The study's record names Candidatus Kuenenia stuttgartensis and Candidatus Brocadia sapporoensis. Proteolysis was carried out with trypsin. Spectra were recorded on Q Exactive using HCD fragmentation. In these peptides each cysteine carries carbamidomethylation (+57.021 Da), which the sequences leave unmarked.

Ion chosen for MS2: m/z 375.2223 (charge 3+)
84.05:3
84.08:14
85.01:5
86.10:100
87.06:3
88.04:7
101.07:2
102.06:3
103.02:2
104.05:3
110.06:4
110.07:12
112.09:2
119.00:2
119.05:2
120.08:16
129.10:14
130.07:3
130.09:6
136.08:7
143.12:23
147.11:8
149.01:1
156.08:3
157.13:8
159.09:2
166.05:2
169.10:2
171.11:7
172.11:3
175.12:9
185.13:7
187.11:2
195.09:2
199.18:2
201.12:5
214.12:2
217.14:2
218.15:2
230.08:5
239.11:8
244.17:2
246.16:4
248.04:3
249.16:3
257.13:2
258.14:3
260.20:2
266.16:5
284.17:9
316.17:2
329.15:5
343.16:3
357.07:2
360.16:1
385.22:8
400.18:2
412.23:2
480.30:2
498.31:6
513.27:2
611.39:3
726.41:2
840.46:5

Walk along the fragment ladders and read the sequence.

The neutral mass calculated from the precursor m/z 375.2223 and charge 3+ is 1122.645 Da.

The y ladder begins at 19.018 (water plus a proton) and is read from the C-terminus:
y1 147.11: +128.09 = K
y2 284.17: +137.06 = H
y3 385.22: +101.05 = T
y4 498.31: +113.09 = L/I
y5 611.39: +113.08 = L/I
y6 726.41: +115.02 = D
y7 840.46: +114.05 = N
What is left from the last y ion to MH+: 283.19 = a stretch that the mass alone does not identify

Take a proton (1.007) as the start and read the b series from the N-terminus:
b2 185.13: +184.12 = a mass that would fit A + L/I
b(n) 513.27: +328.14 = a stretch that the mass alone does not identify

Between the cleavages of b 185.13 and y 840.46, by the precursor mass: 99.07 = V

These steps get as far as {184.12}VNDLLTHK, leaving the gaps open. L stands for leucine or isoleucine, which have the same mass.

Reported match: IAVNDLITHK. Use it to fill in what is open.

184.12: IA, 184.121 by calculation
Whole peptide: calculated 1122.640 Da, measured 1122.645.

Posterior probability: 0.99
Assigned peaks:
84.08	Imm-K-NH3
86.10	Imm-L/I
87.06	Imm-N
88.04	Imm-D
110.07	Imm-H
129.10	y1-H2O
130.09	y1-NH3
143.12	int. AV-CO
147.11	y1
157.13	a2
171.11	int. AV
185.13	b2
214.12	int. VN
230.08	int. ND
239.11	int. TH
266.16	y2-H2O
284.17	y2
329.15	int. VND
343.16	int. NDL
385.22	y3
400.18	int. AVND
480.30	y4-H2O
498.31	y4
513.27	b5
611.39	y5
726.41	y6
840.46	y7